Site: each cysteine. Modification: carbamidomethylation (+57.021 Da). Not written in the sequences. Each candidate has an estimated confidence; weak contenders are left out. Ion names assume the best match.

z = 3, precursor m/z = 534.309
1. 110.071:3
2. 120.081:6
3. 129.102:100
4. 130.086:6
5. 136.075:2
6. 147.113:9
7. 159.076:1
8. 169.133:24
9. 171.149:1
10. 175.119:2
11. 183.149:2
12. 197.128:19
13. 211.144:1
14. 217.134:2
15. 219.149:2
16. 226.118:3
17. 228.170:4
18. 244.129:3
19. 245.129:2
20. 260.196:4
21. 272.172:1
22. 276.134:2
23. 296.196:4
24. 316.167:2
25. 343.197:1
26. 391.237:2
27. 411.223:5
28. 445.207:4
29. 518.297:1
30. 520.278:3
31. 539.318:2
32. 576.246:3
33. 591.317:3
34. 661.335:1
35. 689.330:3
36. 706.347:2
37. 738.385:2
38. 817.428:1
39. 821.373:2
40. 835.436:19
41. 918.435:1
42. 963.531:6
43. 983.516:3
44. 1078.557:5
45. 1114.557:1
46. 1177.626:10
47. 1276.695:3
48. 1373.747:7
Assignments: y1 147.113, y2 260.196, y3 391.237, y4 520.278, y5 591.317, y6 738.385, y7 835.436, y8 963.531, y9 1078.557, y10 1177.626, y11 1276.695, y12 1373.747, b2 228.170, y1-H2O 129.102, y1-NH3 130.086, y7-H2O 817.428, b2-NH3 211.144, int. PVV 296.196, int. PFA 316.167, int. VDK 343.197, int. PVVD 411.223, int. PFAE 445.207, int. PVVDK 539.318, int. PFAEM 576.246, int. PFAEML 689.330, Imm-F 120.081
Proposed sequence: VKPVVDKPFAEMLK (confidence 99%)
PTMs: none | Molecular formula: C75H125N17O19S | Matched intensity: 72% | Bond coverage: 12 of 13 | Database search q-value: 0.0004 | Protein match: Surfeit locus protein 6 homolog (LOC118262390, A0A9R0EET5) | Location: 114-127 | Precursor neutral mass: 1599.905 Da | Order taken from the database: V1-K2

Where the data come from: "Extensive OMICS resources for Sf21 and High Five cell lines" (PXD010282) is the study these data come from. Species in the dataset: Spodoptera frugiperda and Trichoplusia ni. Conditions of this sample: strain: Sf21; material: cells; extract: tryptic peptides, high pH reversed-phase prefractionated; method: MaxQuant Andromeda peak list, HCD FTMS. enzyme=trypsin. Fragment peaks have been charge-reduced to 1+ wherever their charge could be determined.